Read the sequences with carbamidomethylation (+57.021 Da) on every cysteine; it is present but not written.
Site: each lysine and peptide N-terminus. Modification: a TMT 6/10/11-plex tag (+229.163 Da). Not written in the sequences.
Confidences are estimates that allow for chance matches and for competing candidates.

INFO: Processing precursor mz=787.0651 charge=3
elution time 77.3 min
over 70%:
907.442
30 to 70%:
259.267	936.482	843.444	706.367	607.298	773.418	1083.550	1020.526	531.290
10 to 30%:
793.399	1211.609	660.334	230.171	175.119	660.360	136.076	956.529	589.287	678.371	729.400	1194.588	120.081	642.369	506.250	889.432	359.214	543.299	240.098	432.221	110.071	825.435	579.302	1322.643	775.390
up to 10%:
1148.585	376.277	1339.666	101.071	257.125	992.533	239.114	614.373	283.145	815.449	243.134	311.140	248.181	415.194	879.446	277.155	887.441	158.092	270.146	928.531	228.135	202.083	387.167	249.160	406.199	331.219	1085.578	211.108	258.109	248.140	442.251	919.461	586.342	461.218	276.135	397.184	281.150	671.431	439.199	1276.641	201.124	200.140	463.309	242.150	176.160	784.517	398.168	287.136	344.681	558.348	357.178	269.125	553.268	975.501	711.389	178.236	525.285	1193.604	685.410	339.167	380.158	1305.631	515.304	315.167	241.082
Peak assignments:
b6+: 907.44
y7+: 936.48
b6-CH4SO+: 843.44
b4+: 706.37
b3+: 607.30
y6+: 773.42
y8+: 1083.55
b7+: 1020.53
y4+: 531.29
b5+: 793.40
y9+: 1211.61
y5+: 660.33
whole tag: 230.17
y1+: 175.12
imm(Y): 136.08
b7-CH4SO+: 956.53
b3-H2O+: 589.29
a4+: 678.37
b5-CH4SO+: 729.40
y9-NH3+: 1194.59
imm(F): 120.08
b4-CH4SO+: 642.37
b2+: 506.25
b6-H2O+: 889.43
b1+: 359.21
b3-CH4SO+: 543.30
internal-QE-H2O: 240.10
y3+: 432.22
a3+: 579.30
y10-NH3+: 1322.64
b5-H2O+: 775.39
b8+: 1148.59
y10+: 1339.67
imm(Q): 101.07
internal-QQ: 257.13
a7+: 992.53
internal-FY-CO: 283.15
internal-LE: 243.13
internal-FY: 311.14
y3-NH3+: 415.19
a6+: 879.45
internal-YL: 277.16
y1-NH3+: 158.09
internal-NI: 228.14
internal-SN: 202.08
internal-YL-CO: 249.16
internal-YLE: 406.20
a1+: 331.22
internal-QE: 258.11
internal-QF-CO: 248.14
b2-CH4SO+: 442.25
y7-NH3+: 919.46
internal-QF: 276.14
internal-QFY: 439.20
b9+: 1276.64
internal-TV: 201.12
internal-NI-CO: 200.14
internal-IQ: 242.15
y2-NH3+: 287.14
internal-EVQ: 357.18
internal-FYLE: 553.27
y9-H2O+: 1193.60
internal-EVQ-H2O: 339.17
internal-SNI: 315.17
Ranked matches:
1. EM(+15.99)TVSNIQQFYLEVQER - confident
Calculated mass: 2358.1729 Da
Precursor error: +0.3 ppm
Explained intensity: 80%
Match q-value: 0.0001
Protein: DEAD-box ATP-dependent RNA helicase CshA (cshA, P96614)
Species: Bacillus subtilis

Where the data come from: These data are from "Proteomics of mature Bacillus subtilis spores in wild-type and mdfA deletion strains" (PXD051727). The analysed material came from Bacillus subtilis PY79. Recorded for this sample: strain: PY79; material: mature spores; extract: high pH reversed-phase peptide fraction; fraction: 4. Proteins were proteolysed with trypsin. The instrument used was Orbitrap Fusion.